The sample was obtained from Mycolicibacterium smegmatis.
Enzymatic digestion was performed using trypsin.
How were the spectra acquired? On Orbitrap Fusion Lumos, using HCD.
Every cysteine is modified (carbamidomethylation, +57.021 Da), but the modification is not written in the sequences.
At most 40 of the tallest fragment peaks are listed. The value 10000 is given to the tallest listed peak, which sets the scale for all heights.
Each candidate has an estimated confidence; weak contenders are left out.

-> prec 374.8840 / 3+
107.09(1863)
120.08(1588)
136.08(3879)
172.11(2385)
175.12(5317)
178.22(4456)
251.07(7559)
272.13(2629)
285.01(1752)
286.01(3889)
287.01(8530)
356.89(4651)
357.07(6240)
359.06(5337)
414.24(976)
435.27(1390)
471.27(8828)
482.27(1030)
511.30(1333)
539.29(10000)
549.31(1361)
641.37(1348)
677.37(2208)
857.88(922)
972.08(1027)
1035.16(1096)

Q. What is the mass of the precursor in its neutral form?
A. Computed: 1121.630 Da. Method: (m/z − 1.00728) × 3.

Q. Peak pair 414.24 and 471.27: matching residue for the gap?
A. For a gap of 57.03, the match is glycine (G), with residue mass 57.02.

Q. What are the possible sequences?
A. {"RDPLGIGAPAR": 0.99}

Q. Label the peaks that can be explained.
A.
ion	m/z
y3++	172.11
y1	175.12
b2	272.13
y4	414.24
y5	471.27
b4	482.27
a5	511.30
b5	539.29
y7	641.37